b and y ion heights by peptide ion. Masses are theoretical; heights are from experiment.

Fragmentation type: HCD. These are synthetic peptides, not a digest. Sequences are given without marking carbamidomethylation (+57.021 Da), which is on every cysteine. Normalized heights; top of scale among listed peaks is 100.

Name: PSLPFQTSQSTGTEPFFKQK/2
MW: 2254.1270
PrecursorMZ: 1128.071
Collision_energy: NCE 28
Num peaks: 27
185.092 4 b2
275.171 6 y2
298.176 5 b3
403.266 8 y3
542.297 4 b5
550.335 6 y4
670.356 7 b6
771.404 4 b7
794.456 35 y6
857.426 1 y15++
858.436 1 b8
923.499 4 y7
930.960 1 y16++
979.486 100 y17++
986.494 5 b9
1024.546 1 y8
1036.028 24 y18++
1055.018 6 b19++
1073.526 1 b10
1079.544 6 y19++
1081.568 7 y9
1182.615 6 y10
1269.647 11 y11
1397.706 4 y12
1461.686 8 b14
1484.738 9 y13
1585.786 7 y14

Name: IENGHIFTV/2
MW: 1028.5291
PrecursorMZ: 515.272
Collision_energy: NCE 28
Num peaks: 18
110.071 6 imm(H)
118.086 49 y1
219.134 100 y2
243.134 92 b2
276.132 2 b5++
332.674 13 b6++
357.177 5 b3
366.202 6 y3
406.208 12 b7++
456.732 12 b8++
551.257 81 b5
616.345 12 y5
664.341 63 b6
673.367 12 y6
787.410 81 y7
811.410 70 b7
912.457 31 b8
916.452 71 y8

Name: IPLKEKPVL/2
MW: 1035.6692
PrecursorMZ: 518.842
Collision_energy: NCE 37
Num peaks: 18
132.102 8 y1
211.144 52 b2
231.170 7 y2
324.228 3 b3
328.223 38 y3
357.231 7 y6++
413.773 9 y7++
452.323 2 b4
453.295 10 b8++
456.318 24 y4
462.300 100 y8++
581.366 3 b5
585.361 17 y5
709.461 6 b6
713.456 77 y6
826.540 38 y7
905.582 4 b8
923.592 19 y8

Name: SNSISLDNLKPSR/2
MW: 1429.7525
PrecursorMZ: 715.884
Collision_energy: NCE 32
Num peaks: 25
175.119 9 y1
202.082 35 b2
262.151 3 y2
289.114 44 b3
357.716 2 y6++
359.204 77 y3
402.198 4 b4
415.230 3 y7++
471.772 4 y8++
487.299 22 y4
489.230 4 b5
515.288 21 y9++
571.830 9 y10++
600.383 9 y5
615.346 16 y11++
672.367 3 y12++
714.426 30 y6
717.341 2 b7
829.453 37 y7
831.384 2 b8
942.537 26 y8
944.468 4 b9
1029.569 100 y9
1142.653 13 y10
1229.685 14 y11

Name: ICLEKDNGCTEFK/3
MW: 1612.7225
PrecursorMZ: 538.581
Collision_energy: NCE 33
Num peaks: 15
147.113 28 y1
274.122 48 b2
294.181 48 y2
423.224 5 y3
524.271 9 y4
549.748 36 y9++
614.269 13 y10++
670.811 37 y11++
684.302 11 y5
741.324 13 y6
750.827 100 y12++
855.367 19 y7
970.393 43 y8
1098.488 21 y9
1227.531 17 y10